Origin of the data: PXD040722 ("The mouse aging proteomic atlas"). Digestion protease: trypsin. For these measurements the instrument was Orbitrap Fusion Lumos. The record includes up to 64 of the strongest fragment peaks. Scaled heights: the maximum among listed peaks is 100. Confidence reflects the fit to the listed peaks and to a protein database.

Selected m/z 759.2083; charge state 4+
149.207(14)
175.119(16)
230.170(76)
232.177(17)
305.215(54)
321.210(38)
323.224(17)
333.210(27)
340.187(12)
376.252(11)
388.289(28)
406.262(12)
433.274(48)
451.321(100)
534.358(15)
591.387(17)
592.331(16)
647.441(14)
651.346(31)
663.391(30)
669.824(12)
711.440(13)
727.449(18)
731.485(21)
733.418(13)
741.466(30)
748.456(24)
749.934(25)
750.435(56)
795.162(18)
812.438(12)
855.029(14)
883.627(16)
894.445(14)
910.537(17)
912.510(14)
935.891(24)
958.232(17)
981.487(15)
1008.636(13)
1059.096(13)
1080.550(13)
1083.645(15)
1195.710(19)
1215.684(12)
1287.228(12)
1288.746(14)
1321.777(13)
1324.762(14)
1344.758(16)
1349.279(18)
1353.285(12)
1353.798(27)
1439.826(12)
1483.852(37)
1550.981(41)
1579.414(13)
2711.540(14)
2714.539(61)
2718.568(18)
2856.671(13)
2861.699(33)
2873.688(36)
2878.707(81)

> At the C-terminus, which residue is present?
K, lysine.

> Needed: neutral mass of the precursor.
Computed: 3032.804 Da. Method: (m/z − 1.00728) × 4.

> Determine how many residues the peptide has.
It contains 15 residues.

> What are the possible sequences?
[+304.2071]-QW[+31.9898]K[+304.2071]IEGTPLETVQK[+304.2071]K[+304.2071]
P(correct): 90%

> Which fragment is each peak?
305.215 -> tag ion, 340.187 -> internal PLE, 433.274 -> b1+, 451.321 -> y1+, 651.346 -> b2+, 663.391 -> b5++, 733.418 -> b7-H2O++, 795.162 -> y13+++, 855.029 -> y10++, 883.627 -> y2+, 910.537 -> y11-H2O++, 1083.645 -> b3+, 1483.852 -> b7+, 1550.981 -> y8+

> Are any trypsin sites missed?
n = 2; after K3 and K14.